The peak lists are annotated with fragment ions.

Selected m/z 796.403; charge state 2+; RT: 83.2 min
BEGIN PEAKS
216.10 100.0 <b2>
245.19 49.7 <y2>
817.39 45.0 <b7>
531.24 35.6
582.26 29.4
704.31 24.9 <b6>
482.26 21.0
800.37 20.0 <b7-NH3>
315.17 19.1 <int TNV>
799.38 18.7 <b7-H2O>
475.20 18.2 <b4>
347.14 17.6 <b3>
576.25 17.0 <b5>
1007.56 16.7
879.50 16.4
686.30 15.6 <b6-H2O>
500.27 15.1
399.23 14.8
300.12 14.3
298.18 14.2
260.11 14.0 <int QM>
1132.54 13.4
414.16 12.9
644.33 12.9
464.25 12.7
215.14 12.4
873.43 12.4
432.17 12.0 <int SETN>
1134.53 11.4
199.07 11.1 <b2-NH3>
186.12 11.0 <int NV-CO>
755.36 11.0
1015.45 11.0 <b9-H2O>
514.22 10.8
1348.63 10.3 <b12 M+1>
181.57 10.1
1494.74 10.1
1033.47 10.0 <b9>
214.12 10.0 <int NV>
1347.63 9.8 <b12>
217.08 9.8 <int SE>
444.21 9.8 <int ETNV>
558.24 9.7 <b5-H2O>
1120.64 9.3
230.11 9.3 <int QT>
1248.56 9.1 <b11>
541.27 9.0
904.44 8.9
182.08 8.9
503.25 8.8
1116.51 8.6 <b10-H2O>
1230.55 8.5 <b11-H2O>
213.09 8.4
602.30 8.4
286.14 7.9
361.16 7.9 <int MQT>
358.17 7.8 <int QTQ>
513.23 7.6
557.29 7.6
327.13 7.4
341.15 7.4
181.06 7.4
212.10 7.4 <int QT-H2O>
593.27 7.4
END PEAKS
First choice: SQMQTQISETNVIL, 0.99
Mods: none | Elemental formula: C66H114N18O25S | Calculated mass: 1590.7923 Da | Bond coverage: 9 of 13 | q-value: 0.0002 | From protein: Keratin, type II cytoskeletal 1 (KRT1, P04264) | Residues: 324-337 | Protein's organism: Homo sapiens | Measured neutral mass: 1590.791 Da | Order not fixed by the main ion series: S1-Q2, S8-E9, T10-N11

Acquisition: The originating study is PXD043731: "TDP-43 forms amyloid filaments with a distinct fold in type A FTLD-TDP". The sample originates from Homo sapiens. The protease here was chymotrypsin. The instrument in this experiment was Orbitrap Eclipse; ions were fragmented by HCD.